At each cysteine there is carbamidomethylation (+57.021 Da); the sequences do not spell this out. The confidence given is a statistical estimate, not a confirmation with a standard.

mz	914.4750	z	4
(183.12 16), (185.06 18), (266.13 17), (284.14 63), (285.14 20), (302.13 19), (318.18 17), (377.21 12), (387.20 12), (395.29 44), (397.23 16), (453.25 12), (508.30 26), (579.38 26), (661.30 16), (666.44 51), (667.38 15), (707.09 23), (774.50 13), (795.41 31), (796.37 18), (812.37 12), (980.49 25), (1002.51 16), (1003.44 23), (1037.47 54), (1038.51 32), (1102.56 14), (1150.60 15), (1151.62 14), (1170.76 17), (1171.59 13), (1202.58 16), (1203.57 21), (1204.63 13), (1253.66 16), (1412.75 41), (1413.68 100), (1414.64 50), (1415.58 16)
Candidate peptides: no confident match
Neutral mass: 3653.871 Da

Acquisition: Species sampled: Homo sapiens. Data acquired on Orbitrap Fusion. Fragments were measured at unit resolution, so match them within 0.5 m/z.